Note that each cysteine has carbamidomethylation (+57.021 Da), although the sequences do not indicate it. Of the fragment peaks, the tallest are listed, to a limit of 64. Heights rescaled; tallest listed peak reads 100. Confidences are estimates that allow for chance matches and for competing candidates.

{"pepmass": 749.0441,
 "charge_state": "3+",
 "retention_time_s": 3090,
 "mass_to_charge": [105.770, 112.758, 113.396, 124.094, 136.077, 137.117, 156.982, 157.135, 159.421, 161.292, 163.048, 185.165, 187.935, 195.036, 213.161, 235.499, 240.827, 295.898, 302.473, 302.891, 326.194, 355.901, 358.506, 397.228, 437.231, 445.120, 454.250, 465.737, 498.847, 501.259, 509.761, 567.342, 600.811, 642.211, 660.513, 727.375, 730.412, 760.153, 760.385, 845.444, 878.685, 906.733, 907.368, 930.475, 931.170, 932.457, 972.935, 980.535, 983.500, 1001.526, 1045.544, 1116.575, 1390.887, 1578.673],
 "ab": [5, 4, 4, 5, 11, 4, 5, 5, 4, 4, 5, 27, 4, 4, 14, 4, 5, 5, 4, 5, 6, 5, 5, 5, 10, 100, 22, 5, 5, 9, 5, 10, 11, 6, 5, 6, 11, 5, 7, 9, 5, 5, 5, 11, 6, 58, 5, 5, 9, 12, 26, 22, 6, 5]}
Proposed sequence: VIGTATSENGAQAISDYLGANGK[Label:13C(6)15N(2)], fairly high
Modifications: a heavy SILAC label on K23
Molecular formula: C88[13C]6H153N25[15N]2O36
Monoisotopic mass: 2244.1114 Da
Mass error: -0.4 ppm
Share of listed intensity explained: 41%
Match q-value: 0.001
Order not shown by the fragments: V1-I2, G3-Q12, S15-D16, N21-K23
Labelled peaks: {"136.077": "imm. Y", "137.117": "y1-H2O+", "185.165": "a2+", "213.161": "b2+", "326.194": "y3+", "397.228": "y4+", "437.231": "y5-NH3+", "454.250": "y5+", "567.342": "y6+", "730.412": "y7+", "932.457": "y9+", "1045.544": "y10+", "1116.575": "y11+"}

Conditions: Source organism: Escherichia coli. Digested with trypsin. Fragmentation by HCD; spectra measured on LTQ Orbitrap Elite.